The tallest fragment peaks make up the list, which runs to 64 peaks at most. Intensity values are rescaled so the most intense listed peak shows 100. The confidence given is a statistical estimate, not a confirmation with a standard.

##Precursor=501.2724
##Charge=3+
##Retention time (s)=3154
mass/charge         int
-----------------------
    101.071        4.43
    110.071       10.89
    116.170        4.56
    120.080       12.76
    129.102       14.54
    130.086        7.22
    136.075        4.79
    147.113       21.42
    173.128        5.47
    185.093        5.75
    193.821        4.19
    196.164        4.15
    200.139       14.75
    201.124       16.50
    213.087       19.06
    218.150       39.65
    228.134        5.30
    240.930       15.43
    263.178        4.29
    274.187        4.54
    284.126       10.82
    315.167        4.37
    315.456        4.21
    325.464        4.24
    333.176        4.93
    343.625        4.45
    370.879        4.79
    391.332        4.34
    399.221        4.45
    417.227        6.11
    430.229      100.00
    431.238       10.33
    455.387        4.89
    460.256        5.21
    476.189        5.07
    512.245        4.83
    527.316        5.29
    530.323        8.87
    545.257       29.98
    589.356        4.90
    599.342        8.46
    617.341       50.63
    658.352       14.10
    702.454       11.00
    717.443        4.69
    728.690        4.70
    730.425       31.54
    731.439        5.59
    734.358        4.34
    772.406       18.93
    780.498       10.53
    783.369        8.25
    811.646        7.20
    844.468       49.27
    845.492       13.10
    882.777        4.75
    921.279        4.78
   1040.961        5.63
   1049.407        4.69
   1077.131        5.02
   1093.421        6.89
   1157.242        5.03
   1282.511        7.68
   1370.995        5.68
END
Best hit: M(+15.99)LRLSLNIDPDAK
Confidence: 0.99
Modified residues: oxidation on M1; Mass error: -1.1 ppm; Cleavages seen: 9 of 12; From protein: Endoplasmin (HSP90B1, P14625)
Annotated peaks:
129.10,y(1)-H2O
130.09,y(1)-NH3
147.11,y(1)
185.09,int DP-CO
200.14,y(2)-H2O
201.12,y(2)-NH3
213.09,int DP
218.15,y(2)
228.13,int LN
284.13,int PDA
315.17,y(3)-H2O
333.18,y(3)
399.22,b(3)-H2O
417.23,b(3)
430.23,y(4)
545.26,y(5)
617.34,b(5)
730.43,b(6)
844.47,b(7)

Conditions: Sample: Homo sapiens. The proteins underwent trypsin digestion. Ions fragmented via HCD.